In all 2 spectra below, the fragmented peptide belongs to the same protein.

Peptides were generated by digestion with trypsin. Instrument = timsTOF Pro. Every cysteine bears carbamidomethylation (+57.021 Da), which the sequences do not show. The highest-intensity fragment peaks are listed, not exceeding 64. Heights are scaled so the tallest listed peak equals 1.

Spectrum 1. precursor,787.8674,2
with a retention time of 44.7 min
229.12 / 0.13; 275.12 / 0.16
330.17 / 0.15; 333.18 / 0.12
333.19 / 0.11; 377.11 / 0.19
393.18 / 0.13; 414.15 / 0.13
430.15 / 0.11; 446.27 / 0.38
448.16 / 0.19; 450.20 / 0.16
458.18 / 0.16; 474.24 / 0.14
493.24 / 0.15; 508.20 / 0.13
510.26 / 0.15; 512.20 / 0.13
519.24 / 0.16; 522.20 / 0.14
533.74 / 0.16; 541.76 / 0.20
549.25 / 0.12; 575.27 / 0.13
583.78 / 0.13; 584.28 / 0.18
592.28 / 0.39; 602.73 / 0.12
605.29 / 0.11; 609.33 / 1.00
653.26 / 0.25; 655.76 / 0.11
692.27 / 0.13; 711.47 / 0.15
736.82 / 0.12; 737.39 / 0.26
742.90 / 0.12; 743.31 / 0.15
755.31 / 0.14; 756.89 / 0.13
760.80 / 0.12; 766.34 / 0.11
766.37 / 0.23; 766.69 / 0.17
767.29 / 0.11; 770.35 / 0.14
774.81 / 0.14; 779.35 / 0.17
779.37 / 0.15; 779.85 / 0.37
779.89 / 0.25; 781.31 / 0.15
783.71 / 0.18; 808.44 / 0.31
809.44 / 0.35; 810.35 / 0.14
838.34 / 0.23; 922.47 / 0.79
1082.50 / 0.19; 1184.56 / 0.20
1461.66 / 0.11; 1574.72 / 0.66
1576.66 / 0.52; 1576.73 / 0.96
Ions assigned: y3 +SAR 333.19; y4 +L 446.27; y5 +Y 609.33; y6 +Q 737.39; y7 +A 808.44; y8 +N 922.47; y9 +C 1082.50; y9^2 541.76; y10^2 +T 592.28; y12 +DY 1461.66; b2 +ID 229.12; b5 +YTC 653.26; b6 +N 767.29; b7 +A 838.34; precursor-17^2 779.35; precursor 1574.72
Ranking:
1) IDYTCNAQYLSAR (confidence 99%)

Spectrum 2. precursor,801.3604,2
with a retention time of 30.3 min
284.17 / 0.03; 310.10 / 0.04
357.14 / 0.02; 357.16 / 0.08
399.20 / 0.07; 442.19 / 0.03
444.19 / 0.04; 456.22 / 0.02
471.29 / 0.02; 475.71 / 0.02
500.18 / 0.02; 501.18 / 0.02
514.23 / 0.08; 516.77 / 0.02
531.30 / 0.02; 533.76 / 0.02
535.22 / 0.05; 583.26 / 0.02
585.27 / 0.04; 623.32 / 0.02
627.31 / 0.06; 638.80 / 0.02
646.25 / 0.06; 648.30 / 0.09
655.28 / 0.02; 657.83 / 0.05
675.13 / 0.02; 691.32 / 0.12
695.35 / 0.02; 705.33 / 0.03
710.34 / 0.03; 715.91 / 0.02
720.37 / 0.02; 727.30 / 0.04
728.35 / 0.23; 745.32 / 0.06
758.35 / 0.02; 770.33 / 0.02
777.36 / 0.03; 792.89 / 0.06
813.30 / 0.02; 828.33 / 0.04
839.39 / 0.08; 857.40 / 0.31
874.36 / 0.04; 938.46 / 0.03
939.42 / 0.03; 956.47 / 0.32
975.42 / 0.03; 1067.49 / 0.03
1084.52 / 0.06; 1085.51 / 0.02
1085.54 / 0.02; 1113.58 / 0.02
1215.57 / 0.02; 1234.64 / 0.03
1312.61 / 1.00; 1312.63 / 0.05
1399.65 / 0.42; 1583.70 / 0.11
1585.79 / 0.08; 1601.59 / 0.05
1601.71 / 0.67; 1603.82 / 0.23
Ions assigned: y2 +HK 284.17; y3 +D 399.20; y4 +D 514.23; y5 +I 627.31; y6 +T 728.35; y7 +E 857.40; y8 +V 956.47; y9 +Q 1084.52; y10 +M 1215.57; y11 +P 1312.61; y12 +S 1399.65; b6 646.25; b7 +V 745.32; b8 +E 874.36; b9 +T 975.42; y6-18 710.34; y7-18 839.39; y8-18 938.46; y9-17 1067.49; y9-18^2 533.76; y11-17^2 648.30; y12-18^2 691.32; b5-18 500.18; b7-18 727.30; precursor 1601.71; internal PMQ 357.16; internal SPMQ 444.19; internal PMQV 456.22; internal PMQVE 585.27
Ranking:
1) SDSPMQVETIDDHK (confidence 99%)

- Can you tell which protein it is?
  Neural cell adhesion molecule L1 (l1cama, A0A8K9X6J6, Oncorhynchus mykiss).

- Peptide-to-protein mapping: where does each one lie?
  IDYTCNAQYLSAR (226-238), SDSPMQVETIDDHK (983-996).

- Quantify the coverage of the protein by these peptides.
  Coverage 2% (27/1279 residues).